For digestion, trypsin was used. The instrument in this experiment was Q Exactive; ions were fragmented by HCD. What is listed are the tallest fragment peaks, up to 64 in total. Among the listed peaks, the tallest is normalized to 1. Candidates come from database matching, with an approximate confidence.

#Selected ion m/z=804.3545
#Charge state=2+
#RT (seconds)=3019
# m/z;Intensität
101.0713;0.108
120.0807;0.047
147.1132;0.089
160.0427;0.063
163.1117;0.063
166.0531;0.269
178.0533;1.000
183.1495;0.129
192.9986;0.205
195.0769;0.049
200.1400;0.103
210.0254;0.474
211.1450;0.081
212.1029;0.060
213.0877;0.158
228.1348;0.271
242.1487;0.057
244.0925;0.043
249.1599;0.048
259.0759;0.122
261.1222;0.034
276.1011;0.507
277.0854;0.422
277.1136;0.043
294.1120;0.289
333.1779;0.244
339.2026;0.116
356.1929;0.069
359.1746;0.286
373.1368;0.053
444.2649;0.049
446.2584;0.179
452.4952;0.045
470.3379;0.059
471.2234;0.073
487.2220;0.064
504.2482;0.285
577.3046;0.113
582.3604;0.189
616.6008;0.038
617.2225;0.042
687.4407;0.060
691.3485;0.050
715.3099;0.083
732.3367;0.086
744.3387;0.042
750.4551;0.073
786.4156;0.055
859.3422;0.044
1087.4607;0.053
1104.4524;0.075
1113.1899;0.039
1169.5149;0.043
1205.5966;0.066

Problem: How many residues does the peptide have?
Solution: The peptide has 13 residues.

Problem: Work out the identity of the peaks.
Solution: 166.05 = y(1)+ +M[Oxidation], 294.11 = y(2)+ +Q, 504.25 = y(4)+ +PI, 228.13 = b(2)+ +NL, 356.19 = b(3)+ +Q, 471.22 = b(4)+ +D, 732.34 = b(6)+ +NF, 1104.45 = b(9)+ +QED, 276.10 = y(2)-H2O+, 277.09 = y(2)-NH3+, 487.22 = y(4)-NH3+, 859.34 = y(7)-NH3+, 715.31 = b(6)-NH3+, 200.14 = a(2)+, 339.20 = internal-PIQ, 373.14 = internal-QED, 101.07 = imm. Q, 120.08 = imm. F

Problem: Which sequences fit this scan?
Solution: NLQDNFQEDPIQM[Oxidation]
Certainty: near certain
Could also be: none found